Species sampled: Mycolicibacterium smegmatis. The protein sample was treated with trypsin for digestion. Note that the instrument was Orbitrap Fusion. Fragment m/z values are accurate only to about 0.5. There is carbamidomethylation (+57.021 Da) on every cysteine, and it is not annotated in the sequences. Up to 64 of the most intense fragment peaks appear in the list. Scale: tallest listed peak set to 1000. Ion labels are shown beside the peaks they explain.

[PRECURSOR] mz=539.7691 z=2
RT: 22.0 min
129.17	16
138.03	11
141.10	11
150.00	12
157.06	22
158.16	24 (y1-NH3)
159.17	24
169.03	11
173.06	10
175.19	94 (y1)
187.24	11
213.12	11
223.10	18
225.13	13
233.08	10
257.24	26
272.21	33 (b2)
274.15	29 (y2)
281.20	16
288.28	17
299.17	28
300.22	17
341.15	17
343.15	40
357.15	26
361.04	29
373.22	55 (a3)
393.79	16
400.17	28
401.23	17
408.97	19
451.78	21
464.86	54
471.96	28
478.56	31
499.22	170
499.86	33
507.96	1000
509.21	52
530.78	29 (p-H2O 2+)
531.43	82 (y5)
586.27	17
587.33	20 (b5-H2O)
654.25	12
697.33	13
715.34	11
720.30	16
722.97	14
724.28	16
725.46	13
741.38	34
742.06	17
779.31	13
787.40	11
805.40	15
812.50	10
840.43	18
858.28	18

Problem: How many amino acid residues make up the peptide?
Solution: 9 residues in total.

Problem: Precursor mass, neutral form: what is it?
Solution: That works out to 1077.524 Da: (m/z − 1.00728) × 2.

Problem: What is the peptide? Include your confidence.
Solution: RDEM(ox)GLSVR
Estimated probability: 99%

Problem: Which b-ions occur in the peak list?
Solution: b2.

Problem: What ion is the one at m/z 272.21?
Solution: That's b2 at m/z 272.21, in other words the first 2 residues (RD), charge 1+.

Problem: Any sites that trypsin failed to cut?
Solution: Missed cleavages: 1; C-terminal to R1.

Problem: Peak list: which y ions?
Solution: y1, y2 and y5.